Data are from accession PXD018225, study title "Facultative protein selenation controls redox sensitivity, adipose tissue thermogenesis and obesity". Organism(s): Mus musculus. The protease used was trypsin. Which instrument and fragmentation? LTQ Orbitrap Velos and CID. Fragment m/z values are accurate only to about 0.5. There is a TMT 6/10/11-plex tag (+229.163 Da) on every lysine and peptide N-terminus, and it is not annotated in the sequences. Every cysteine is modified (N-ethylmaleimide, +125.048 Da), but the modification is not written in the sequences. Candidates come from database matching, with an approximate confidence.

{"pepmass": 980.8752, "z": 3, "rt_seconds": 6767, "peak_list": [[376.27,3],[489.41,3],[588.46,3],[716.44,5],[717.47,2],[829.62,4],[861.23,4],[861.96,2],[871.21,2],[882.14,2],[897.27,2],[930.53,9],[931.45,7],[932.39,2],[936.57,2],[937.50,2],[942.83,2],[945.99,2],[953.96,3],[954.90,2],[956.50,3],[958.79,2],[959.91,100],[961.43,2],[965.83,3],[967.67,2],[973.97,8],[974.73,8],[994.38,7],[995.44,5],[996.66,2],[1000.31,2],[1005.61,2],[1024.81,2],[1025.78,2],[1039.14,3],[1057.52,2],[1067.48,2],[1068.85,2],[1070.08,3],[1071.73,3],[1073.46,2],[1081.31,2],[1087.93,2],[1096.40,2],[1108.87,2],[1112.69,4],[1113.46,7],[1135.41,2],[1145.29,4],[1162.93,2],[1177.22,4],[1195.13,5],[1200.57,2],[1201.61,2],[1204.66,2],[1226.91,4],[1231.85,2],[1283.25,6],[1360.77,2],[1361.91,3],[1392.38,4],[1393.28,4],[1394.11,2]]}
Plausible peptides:
- M(+15.99)LMEEDPEKYEELLQVIK [55%]
- MLM(+15.99)EEDPEKYEELLQVIK [40%]
The doubt is over which residue is modified.
Protein: NADPH-dependent 3-demethoxyubiquinone 3-hydroxylase, mitochondrial (Coq7, P97478)
Species: Mus musculus
Precursor neutral mass: 2939.604 Da
Fragment matches, taking the likeliest candidate: 376.27 = y1, 489.41 = y2, 588.46 = y3, 716.44 = y4, 717.47 = y4 isotope, 829.62 = y5, 942.83 = y6, 994.38 = b6, 1071.73 = y7, 1073.46 = b7-18, 1096.40 = y14^2+, 1177.22 = b15^2+